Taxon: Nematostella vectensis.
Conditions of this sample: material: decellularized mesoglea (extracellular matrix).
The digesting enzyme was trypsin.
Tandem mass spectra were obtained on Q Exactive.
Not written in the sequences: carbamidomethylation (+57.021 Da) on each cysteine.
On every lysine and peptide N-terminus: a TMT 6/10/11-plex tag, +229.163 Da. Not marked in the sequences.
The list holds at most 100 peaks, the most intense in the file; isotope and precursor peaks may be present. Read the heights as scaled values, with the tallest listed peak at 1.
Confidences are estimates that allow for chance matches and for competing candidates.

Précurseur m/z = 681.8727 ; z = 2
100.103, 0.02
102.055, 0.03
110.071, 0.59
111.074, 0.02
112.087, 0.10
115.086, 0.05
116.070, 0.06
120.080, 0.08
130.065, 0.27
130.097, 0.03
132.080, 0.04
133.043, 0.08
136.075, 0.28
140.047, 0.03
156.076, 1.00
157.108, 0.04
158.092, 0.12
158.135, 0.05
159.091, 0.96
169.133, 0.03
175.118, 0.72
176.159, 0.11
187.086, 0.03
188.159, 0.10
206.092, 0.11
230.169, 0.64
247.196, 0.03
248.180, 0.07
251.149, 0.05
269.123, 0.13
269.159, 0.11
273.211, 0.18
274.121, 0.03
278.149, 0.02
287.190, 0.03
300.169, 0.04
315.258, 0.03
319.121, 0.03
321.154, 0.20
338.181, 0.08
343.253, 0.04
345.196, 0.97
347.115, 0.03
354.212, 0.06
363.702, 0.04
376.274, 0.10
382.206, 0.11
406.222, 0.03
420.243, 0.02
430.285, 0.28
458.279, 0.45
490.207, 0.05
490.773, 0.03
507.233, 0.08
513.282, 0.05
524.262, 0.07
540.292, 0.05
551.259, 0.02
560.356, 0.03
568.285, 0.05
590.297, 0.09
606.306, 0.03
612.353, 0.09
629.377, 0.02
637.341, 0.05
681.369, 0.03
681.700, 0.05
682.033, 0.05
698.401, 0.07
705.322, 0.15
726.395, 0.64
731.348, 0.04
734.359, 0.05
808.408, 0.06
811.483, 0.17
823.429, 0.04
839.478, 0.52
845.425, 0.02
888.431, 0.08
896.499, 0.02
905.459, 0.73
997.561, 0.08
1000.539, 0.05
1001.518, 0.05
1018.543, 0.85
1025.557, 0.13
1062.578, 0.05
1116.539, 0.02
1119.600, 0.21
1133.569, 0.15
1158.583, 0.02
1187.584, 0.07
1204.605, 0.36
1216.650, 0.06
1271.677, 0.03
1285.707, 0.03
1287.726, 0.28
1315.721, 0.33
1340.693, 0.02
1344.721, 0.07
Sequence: DLPGNLWYR 99%
Molecular formula: C61[13C]4H96N15[15N]O16
Theoretical neutral mass: 1361.7295 Da
Error: +1.0 ppm
Share of listed intensity explained: 59%
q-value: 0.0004
Measured neutral mass: 1361.731 Da
Interpreted peaks: y1 at 175.118, y2 at 338.181, y3 at 524.262, y4 at 637.341, y6 at 808.408, y7 at 905.459, y8 at 1018.543, b1 at 345.196, b2 at 458.279, b4 at 612.353, b5 at 726.395, b6 at 839.478, b7 at 1025.557, y1-H2O at 157.108, y1-NH3 at 158.092, y2-NH3 at 321.154, y3-NH3 at 507.233, y5-NH3 at 734.359, y7-NH3 at 888.431, y8-NH3 at 1001.518, a2 at 430.285, a5 at 698.401, a6 at 811.483, a7 at 997.561, internal PGN at 269.123, internal LW at 300.169, internal LPGN at 382.206, internal PGNLW at 568.285, internal PGNLWY at 731.348, Imm-R-NH3 at 112.087, Imm-Y at 136.075, Imm-W at 159.091, intact tag at 230.169